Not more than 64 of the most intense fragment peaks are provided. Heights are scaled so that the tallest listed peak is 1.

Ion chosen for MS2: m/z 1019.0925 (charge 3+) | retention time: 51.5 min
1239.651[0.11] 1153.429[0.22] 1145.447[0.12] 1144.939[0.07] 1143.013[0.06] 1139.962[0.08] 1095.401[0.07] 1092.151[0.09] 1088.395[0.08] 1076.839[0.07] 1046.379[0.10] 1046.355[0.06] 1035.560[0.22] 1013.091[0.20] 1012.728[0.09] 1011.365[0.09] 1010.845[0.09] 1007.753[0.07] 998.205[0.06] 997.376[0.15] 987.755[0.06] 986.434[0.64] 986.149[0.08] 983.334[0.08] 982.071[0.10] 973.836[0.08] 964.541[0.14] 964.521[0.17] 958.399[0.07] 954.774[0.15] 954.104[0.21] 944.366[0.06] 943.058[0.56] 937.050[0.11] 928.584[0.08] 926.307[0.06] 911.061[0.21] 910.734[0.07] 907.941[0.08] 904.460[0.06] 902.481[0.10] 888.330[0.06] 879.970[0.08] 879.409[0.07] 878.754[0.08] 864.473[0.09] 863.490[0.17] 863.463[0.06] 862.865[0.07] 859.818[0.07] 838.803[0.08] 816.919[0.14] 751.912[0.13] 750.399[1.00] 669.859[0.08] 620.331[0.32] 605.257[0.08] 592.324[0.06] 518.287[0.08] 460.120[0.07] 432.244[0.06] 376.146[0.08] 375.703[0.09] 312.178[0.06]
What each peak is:
y2 +HR	312.178
y6	750.399
y6++	375.703
y7 +L	863.490
y7++	432.244
y8 +T	964.541
y9 +A	1035.560
y9++	518.287
y11 +GF	1239.651
y11++	620.331
y12++ +V	669.859
y15++ +KEY	879.970
y19++	1143.013
y23+++	943.058
b16++	1010.845
b17++ +A	1046.379
b19++ +TL	1153.429
b14-H3PO4++	859.818
b15-H3PO4++	888.330
b17-H3PO4++	997.376
b18-NH3++	1088.395
b19-NH3++	1144.939
prec-H3PO4+++	986.434
prec-H2O+++	1013.091
internal DPY	376.146
b19-NH3++ M+1	1145.447
Proposed sequence: LDPYDS(ph)S(ph)EDDKEYVGFATLPNQVHR
Reliability: 0.60
Other candidates: LDPY(ph)DSS(ph)EDDKEYVGFATLPNQVHR, 0.15; LDPYDS(ph)SEDDKEY(ph)VGFATLPNQVHR, 0.05
Protein match: Septin-4 (SEPTIN4, O43236)
Residues: 112-136

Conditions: This one is from Homo sapiens. Proteins were proteolysed with trypsin. Recorded on autoflex.